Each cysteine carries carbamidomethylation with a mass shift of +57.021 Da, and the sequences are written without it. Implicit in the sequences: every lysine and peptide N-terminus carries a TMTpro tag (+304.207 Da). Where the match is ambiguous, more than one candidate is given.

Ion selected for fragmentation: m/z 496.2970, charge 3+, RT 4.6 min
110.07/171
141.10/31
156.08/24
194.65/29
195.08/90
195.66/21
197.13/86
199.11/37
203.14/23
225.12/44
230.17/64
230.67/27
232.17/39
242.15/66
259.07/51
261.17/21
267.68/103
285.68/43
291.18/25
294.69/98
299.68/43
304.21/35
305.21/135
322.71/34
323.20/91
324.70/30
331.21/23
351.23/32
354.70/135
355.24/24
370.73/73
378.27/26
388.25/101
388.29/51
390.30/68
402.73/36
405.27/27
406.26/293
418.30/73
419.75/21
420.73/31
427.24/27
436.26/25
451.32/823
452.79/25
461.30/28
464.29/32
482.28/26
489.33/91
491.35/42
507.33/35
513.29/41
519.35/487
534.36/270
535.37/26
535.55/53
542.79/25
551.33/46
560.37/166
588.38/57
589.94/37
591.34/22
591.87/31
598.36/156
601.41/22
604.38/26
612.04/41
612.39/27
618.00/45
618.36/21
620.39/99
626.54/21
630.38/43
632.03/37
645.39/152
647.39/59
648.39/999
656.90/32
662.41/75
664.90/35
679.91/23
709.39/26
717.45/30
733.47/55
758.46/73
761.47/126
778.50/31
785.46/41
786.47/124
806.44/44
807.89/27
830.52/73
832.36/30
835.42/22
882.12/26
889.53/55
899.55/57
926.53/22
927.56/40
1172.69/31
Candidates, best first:
1) TIELQM[Oxidation]K - 80%
2) TLEIQM[Oxidation]K - 20%
I/L variants: identical fragment masses.
Precursor neutral mass: 1485.869 Da
Assignments (top candidate): 242.15 (internal LQ) | 267.68 (y2-64^2+) | 299.68 (y2^2+) | 305.21 (whole tag) | 378.27 (a1) | 406.26 (b1) | 451.32 (y1) | 491.35 (a2) | 519.35 (b2) | 534.36 (y2-64) | 598.36 (y2) | 620.39 (a3) | 630.38 (b3-18) | 648.39 (b3) | 662.41 (y3-64) | 709.39 (y3-17) | 733.47 (a4) | 761.47 (b4) | 889.53 (b5)

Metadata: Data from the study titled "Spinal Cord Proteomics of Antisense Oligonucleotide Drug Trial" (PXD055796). Organism: Homo sapiens. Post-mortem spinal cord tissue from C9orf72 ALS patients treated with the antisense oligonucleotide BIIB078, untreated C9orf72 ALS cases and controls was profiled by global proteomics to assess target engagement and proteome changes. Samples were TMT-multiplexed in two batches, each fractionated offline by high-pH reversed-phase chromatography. Conditions of this sample: run type: fraction series; material: spinal cord tissue; extract: high-pH reversed-phase peptide fraction; fraction: 05. Proteins were cut into peptides with trypsin. The instrument in this experiment was Orbitrap Astral; ions were fragmented by HCD.